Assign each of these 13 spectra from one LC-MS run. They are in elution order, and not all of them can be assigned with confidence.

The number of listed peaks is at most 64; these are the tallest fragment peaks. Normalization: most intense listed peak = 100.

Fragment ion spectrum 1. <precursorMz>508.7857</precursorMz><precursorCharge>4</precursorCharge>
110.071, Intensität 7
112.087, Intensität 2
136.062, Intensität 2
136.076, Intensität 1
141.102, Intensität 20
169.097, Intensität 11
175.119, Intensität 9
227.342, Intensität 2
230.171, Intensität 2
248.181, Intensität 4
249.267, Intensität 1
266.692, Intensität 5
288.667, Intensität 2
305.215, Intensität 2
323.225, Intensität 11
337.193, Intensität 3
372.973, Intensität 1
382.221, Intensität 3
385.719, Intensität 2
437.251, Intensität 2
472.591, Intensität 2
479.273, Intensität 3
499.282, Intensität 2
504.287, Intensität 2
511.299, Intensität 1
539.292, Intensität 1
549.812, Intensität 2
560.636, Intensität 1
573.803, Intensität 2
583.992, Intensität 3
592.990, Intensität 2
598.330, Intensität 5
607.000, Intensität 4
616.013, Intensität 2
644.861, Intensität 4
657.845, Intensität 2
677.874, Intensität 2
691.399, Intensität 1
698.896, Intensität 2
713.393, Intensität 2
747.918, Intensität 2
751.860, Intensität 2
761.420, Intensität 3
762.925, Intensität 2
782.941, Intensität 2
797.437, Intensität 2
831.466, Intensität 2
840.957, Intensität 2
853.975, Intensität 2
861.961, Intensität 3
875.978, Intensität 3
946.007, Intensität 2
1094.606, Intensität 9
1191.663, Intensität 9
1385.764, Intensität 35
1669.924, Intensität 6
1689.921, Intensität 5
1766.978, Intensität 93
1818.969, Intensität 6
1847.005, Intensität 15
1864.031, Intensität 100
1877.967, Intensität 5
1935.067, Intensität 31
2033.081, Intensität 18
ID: no confident match

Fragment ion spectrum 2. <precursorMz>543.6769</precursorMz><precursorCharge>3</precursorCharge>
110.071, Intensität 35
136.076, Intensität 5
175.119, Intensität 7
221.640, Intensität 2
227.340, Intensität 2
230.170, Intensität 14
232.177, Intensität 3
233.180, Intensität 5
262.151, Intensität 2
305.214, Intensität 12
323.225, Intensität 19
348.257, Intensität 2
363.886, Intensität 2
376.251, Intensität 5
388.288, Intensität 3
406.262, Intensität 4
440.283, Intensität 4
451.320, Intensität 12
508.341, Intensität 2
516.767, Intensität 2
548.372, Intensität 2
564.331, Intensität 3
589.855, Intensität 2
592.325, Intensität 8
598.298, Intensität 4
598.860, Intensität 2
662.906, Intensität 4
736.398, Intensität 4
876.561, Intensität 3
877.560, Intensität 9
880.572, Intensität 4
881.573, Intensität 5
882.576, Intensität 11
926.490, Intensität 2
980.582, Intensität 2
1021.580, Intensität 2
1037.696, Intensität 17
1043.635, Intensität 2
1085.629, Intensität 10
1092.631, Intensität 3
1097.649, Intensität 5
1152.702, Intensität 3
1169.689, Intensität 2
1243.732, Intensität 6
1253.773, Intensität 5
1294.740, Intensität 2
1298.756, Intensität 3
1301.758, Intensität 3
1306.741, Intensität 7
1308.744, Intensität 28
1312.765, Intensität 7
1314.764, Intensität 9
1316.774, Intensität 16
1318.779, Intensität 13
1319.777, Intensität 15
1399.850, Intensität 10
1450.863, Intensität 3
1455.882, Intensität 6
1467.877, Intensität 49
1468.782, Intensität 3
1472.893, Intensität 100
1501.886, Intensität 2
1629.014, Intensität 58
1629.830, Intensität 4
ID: no peptide assigned

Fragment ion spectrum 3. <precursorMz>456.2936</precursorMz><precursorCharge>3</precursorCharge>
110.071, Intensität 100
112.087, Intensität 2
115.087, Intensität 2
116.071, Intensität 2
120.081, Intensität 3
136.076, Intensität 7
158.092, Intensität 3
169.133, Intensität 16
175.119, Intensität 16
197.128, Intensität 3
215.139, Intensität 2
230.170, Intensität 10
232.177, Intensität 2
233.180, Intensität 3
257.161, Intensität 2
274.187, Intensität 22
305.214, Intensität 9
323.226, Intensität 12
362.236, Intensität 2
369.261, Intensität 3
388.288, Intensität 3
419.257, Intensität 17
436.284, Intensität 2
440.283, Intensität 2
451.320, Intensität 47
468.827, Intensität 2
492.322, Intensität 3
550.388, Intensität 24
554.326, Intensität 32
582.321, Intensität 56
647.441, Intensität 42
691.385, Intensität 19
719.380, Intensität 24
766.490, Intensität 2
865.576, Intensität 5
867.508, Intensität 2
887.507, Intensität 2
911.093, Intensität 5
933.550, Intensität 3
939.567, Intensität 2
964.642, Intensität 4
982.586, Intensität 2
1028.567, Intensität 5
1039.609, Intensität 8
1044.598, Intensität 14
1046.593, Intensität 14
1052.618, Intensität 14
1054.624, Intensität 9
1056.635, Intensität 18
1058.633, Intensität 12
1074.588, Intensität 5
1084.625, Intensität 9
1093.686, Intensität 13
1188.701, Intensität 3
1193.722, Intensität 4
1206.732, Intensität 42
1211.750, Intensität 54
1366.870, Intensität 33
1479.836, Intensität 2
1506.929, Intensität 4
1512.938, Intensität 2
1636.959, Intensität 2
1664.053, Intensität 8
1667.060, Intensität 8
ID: (+304.21)-GGLEK(+304.21)VR (40%)
Peaks accounted for:
110.071, Intensität 100 "?"
112.087, Intensität 2 "immonium R-NH3"
115.087, Intensität 2 "?"
116.071, Intensität 2 "?"
120.081, Intensität 3 "?"
136.076, Intensität 7 "?"
158.092, Intensität 3 "y1-NH3"
169.133, Intensität 16 "?"
175.119, Intensität 16 "y1"
197.128, Intensität 3 "?"
215.139, Intensität 2 "?"
230.170, Intensität 10 "?"
232.177, Intensität 2 "?"
233.180, Intensität 3 "?"
257.161, Intensität 2 "y2-NH3"
274.187, Intensität 22 "y2"
305.214, Intensität 9 "tag ion"
323.226, Intensität 12 "?"
362.236, Intensität 2 "b1"
369.261, Intensität 3 "?"
388.288, Intensität 3 "?"
419.257, Intensität 17 "b2"
436.284, Intensität 2 "?"
440.283, Intensität 2 "?"
451.320, Intensität 47 "?"
468.827, Intensität 2 "?"
492.322, Intensität 3 "?"
550.388, Intensität 24 "?"
554.326, Intensität 32 "?"
582.321, Intensität 56 "?"
647.441, Intensität 42 "?"
691.385, Intensität 19 "?"
719.380, Intensität 24 "?"
766.490, Intensität 2 "?"
865.576, Intensität 5 "?"
867.508, Intensität 2 "?"
887.507, Intensität 2 "?"
911.093, Intensität 5 "?"
933.550, Intensität 3 "?"
939.567, Intensität 2 "?"
964.642, Intensität 4 "?"
982.586, Intensität 2 "?"
1028.567, Intensität 5 "?"
1039.609, Intensität 8 "?"
1044.598, Intensität 14 "?"
1046.593, Intensität 14 "?"
1052.618, Intensität 14 "?"
1054.624, Intensität 9 "?"
1056.635, Intensität 18 "?"
1058.633, Intensität 12 "?"
1074.588, Intensität 5 "?"
1084.625, Intensität 9 "?"
1093.686, Intensität 13 "b5"
1188.701, Intensität 3 "?"
1193.722, Intensität 4 "?"
1206.732, Intensität 42 "?"
1211.750, Intensität 54 "?"
1366.870, Intensität 33 "precursor"
1479.836, Intensität 2 "?"
1506.929, Intensität 4 "?"
1512.938, Intensität 2 "?"
1636.959, Intensität 2 "?"
1664.053, Intensität 8 "?"
1667.060, Intensität 8 "?"

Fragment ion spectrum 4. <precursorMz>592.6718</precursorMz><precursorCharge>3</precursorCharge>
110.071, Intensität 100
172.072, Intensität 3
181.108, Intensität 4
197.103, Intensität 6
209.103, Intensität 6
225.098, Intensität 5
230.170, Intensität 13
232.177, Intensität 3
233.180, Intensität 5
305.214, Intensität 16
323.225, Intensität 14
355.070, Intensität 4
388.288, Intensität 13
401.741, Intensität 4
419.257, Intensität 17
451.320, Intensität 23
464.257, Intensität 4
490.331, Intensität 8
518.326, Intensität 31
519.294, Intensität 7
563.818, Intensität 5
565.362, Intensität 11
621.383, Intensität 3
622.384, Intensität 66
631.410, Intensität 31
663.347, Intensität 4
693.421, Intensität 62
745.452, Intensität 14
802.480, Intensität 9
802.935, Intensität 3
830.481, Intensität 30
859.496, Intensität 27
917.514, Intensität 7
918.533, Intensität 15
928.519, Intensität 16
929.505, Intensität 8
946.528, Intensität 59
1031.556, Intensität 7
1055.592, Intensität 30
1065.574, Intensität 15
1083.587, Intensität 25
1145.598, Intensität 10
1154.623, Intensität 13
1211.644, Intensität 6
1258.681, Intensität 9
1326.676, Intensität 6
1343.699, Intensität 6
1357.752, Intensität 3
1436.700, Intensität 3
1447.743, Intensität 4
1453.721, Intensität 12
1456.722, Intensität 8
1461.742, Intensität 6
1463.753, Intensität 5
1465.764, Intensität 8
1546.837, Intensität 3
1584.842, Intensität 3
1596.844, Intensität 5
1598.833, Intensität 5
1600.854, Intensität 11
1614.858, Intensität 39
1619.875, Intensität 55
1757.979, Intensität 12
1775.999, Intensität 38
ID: none found

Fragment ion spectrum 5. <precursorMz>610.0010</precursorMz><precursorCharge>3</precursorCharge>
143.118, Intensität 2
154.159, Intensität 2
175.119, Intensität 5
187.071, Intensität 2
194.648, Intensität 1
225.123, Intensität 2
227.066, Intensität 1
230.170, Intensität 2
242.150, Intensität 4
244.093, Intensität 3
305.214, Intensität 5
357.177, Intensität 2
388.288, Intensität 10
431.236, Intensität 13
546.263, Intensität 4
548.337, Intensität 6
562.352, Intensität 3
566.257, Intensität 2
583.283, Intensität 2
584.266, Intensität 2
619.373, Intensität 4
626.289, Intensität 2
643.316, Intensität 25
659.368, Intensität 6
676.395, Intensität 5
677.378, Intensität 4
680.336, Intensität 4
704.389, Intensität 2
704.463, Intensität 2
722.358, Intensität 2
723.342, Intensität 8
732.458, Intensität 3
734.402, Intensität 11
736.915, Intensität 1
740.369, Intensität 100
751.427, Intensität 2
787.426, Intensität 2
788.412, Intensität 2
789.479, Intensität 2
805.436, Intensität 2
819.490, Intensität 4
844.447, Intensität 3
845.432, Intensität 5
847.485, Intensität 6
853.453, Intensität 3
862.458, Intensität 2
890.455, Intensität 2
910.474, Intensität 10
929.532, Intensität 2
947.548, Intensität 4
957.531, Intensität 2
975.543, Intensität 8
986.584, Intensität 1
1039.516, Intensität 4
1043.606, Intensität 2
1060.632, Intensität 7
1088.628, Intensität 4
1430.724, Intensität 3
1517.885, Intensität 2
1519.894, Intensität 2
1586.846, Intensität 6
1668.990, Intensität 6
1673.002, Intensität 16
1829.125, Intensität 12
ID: no peptide assigned

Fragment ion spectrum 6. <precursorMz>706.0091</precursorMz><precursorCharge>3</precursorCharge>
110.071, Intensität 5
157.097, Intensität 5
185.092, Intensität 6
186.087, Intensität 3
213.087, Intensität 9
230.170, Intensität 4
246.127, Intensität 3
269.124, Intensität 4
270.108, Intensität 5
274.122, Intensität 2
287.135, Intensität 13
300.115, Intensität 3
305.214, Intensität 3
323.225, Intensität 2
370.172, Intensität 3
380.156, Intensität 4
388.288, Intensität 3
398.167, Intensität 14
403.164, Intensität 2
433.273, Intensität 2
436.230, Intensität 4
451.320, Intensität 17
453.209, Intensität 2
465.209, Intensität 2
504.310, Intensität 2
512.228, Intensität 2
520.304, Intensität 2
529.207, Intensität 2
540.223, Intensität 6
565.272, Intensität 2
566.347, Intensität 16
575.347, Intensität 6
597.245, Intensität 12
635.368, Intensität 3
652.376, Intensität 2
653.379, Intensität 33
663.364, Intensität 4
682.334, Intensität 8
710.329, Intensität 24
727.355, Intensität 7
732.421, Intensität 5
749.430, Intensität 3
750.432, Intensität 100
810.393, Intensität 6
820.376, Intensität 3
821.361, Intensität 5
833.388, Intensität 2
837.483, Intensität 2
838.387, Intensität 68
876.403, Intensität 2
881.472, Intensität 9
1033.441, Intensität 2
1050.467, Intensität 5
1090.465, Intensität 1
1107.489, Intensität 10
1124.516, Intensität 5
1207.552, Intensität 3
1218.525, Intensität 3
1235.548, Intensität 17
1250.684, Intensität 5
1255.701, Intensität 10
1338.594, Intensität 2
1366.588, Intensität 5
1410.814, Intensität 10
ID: unknown

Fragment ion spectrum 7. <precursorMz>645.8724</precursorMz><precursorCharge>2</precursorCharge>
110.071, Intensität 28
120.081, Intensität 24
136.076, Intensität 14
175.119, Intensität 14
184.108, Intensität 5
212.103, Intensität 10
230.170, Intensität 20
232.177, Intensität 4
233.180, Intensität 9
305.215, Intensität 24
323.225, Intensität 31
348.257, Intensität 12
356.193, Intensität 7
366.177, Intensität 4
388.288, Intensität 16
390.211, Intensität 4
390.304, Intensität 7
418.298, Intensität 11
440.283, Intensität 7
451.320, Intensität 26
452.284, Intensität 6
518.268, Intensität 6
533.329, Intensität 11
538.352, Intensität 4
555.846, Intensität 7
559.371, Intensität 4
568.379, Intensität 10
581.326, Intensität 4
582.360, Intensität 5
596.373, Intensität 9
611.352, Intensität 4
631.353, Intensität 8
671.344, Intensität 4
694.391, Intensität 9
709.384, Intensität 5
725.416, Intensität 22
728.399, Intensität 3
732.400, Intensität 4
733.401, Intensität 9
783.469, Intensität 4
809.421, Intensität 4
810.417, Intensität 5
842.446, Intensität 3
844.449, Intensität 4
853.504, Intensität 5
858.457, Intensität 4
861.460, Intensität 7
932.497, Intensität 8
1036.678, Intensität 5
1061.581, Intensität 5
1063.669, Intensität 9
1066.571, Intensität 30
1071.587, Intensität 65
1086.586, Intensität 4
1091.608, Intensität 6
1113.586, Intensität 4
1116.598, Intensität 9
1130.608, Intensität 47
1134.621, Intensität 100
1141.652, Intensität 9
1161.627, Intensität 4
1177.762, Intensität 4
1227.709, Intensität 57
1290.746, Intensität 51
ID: no peptide assigned

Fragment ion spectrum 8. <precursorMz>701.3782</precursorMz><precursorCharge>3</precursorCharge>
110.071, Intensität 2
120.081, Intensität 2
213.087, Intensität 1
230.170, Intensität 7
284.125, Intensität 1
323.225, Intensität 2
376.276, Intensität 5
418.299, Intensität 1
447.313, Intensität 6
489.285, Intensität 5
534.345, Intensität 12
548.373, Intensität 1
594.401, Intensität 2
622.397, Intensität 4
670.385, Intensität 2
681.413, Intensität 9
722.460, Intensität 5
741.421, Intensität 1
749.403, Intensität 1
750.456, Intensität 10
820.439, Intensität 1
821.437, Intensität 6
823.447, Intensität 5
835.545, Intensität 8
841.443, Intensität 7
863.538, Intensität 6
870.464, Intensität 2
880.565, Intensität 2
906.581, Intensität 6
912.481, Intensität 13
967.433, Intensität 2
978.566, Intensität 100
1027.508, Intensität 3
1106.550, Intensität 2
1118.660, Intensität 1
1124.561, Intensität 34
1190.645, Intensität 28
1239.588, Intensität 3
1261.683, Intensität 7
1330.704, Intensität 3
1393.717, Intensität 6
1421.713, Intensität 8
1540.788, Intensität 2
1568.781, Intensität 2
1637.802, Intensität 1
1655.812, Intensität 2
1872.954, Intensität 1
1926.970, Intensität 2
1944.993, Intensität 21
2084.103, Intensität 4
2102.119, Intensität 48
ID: unknown

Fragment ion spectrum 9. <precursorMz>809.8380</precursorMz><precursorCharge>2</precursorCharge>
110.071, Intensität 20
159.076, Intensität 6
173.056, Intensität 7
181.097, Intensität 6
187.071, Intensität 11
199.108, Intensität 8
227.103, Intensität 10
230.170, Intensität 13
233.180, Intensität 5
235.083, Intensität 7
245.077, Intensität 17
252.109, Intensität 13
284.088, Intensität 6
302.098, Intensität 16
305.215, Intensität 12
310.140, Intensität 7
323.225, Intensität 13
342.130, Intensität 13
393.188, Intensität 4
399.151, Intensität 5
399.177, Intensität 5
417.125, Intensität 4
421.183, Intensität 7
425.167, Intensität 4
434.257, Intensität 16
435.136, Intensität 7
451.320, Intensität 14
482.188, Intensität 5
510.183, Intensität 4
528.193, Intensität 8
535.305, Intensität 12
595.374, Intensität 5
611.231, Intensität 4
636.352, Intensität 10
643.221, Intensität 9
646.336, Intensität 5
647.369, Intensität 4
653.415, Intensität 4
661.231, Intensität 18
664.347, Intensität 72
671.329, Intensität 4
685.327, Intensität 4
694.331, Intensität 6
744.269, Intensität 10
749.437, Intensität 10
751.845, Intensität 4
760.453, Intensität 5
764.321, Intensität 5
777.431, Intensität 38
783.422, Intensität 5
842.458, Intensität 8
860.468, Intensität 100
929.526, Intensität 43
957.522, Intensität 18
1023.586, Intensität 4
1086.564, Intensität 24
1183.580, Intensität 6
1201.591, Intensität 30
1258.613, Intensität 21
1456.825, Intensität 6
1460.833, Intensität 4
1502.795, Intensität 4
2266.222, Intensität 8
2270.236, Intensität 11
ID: unassigned

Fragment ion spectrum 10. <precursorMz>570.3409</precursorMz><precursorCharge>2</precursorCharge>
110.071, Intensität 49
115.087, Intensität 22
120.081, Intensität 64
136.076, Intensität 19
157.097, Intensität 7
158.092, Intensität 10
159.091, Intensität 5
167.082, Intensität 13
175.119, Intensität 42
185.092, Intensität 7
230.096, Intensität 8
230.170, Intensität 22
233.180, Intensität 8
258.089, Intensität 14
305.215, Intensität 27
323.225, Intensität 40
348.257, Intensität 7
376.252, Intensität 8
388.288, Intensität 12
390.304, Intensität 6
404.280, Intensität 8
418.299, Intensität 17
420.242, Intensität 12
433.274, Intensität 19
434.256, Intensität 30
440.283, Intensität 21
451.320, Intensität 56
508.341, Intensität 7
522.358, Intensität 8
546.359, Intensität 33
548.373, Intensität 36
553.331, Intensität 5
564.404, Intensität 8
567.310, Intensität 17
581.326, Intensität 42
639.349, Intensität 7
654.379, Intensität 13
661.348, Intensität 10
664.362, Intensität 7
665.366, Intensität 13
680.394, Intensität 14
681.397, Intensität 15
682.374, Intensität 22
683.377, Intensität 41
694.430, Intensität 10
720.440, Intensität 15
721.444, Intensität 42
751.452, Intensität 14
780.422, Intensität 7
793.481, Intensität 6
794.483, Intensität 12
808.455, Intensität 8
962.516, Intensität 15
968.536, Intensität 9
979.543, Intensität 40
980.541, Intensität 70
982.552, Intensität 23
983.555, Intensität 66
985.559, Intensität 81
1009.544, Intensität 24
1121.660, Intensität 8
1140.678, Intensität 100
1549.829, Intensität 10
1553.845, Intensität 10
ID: (+304.21)-DFLLTAR (40%)
Peaks accounted for:
110.071, Intensität 49 "?"
115.087, Intensität 22 "?"
120.081, Intensität 64 "immonium F"
136.076, Intensität 19 "?"
157.097, Intensität 7 "?"
158.092, Intensität 10 "y1-NH3"
159.091, Intensität 5 "?"
167.082, Intensität 13 "?"
175.119, Intensität 42 "y1"
185.092, Intensität 7 "?"
230.096, Intensität 8 "?"
230.170, Intensität 22 "?"
233.180, Intensität 8 "?"
258.089, Intensität 14 "?"
305.215, Intensität 27 "tag ion"
323.225, Intensität 40 "?"
348.257, Intensität 7 "?"
376.252, Intensität 8 "?"
388.288, Intensität 12 "?"
390.304, Intensität 6 "?"
404.280, Intensität 8 "?"
418.299, Intensität 17 "?"
420.242, Intensität 12 "b1"
433.274, Intensität 19 "?"
434.256, Intensität 30 "?"
440.283, Intensität 21 "?"
451.320, Intensität 56 "?"
508.341, Intensität 7 "?"
522.358, Intensität 8 "?"
546.359, Intensität 33 "?"
548.373, Intensität 36 "?"
553.331, Intensität 5 "?"
564.404, Intensität 8 "?"
567.310, Intensität 17 "b2"
581.326, Intensität 42 "?"
639.349, Intensität 7 "?"
654.379, Intensität 13 "?"
661.348, Intensität 10 "?"
664.362, Intensität 7 "?"
665.366, Intensität 13 "?"
680.394, Intensität 14 "b3"
681.397, Intensität 15 "?"
682.374, Intensität 22 "?"
683.377, Intensität 41 "?"
694.430, Intensität 10 "?"
720.440, Intensität 15 "y6"
721.444, Intensität 42 "?"
751.452, Intensität 14 "?"
780.422, Intensität 7 "?"
793.481, Intensität 6 "b4"
794.483, Intensität 12 "?"
808.455, Intensität 8 "?"
962.516, Intensität 15 "?"
968.536, Intensität 9 "?"
979.543, Intensität 40 "?"
980.541, Intensität 70 "?"
982.552, Intensität 23 "?"
983.555, Intensität 66 "?"
985.559, Intensität 81 "?"
1009.544, Intensität 24 "?"
1121.660, Intensität 8 "?"
1140.678, Intensität 100 "?"
1549.829, Intensität 10 "?"
1553.845, Intensität 10 "?"

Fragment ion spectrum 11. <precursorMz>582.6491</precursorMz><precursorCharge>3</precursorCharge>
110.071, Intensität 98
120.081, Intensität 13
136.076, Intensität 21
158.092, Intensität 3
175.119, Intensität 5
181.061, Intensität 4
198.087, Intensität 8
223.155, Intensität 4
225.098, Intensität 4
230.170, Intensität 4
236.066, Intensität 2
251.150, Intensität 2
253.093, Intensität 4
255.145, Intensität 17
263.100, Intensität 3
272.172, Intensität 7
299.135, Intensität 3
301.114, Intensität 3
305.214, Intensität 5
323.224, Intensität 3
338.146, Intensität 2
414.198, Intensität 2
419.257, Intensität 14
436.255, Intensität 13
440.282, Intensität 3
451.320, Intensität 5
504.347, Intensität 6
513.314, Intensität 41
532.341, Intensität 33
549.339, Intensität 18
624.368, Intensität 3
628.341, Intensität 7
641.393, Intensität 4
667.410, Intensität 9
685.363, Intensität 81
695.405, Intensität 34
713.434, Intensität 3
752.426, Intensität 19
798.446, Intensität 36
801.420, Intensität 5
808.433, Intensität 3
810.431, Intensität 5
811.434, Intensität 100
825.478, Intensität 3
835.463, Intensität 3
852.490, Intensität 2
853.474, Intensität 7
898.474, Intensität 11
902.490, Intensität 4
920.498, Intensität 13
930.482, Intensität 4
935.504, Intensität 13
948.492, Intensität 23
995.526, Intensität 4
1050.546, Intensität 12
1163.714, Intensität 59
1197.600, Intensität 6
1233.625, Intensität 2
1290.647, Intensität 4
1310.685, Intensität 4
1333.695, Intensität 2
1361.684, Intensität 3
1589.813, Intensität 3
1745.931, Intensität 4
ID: unidentified

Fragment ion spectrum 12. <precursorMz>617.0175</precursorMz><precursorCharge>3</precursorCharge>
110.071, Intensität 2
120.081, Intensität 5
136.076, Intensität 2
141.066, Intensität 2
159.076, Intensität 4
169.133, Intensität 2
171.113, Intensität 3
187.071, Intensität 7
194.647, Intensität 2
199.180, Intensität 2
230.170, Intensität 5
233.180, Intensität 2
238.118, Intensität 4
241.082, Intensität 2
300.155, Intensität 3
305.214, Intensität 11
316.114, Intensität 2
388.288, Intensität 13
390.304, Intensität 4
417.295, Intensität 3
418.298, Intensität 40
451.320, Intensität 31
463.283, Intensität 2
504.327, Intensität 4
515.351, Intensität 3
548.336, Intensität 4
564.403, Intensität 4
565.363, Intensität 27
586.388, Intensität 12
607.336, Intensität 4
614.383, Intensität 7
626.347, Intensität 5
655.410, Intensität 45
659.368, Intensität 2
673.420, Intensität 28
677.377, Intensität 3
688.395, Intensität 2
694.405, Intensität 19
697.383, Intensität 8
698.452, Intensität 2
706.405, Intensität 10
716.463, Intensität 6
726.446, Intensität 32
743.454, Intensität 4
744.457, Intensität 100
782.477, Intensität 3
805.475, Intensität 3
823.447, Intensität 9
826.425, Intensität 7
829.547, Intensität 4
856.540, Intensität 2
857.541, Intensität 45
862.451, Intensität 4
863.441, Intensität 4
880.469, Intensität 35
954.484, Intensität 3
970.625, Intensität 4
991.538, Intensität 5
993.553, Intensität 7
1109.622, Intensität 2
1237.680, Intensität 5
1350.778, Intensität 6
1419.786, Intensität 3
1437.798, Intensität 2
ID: unknown

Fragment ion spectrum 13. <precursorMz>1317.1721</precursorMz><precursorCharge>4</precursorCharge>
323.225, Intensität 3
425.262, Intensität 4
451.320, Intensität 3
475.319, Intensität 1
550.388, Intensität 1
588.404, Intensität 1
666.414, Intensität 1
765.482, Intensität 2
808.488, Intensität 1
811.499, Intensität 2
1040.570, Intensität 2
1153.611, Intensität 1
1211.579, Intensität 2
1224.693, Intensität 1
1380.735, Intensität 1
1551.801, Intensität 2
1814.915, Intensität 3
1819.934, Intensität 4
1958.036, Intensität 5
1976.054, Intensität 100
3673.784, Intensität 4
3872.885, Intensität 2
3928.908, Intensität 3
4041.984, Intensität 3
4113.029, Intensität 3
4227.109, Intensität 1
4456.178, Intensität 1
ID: unidentified

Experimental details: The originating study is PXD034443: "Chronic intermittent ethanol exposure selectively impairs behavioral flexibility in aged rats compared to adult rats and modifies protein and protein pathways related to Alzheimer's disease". This one is from Rattus norvegicus. Experimental condition: material: hippocampus; time: young adult (8 weeks old at start); tmt mix: ethanol gavage and water gavage rats; fraction: 8. Enzyme: trypsin. Instrument: Q Exactive HF.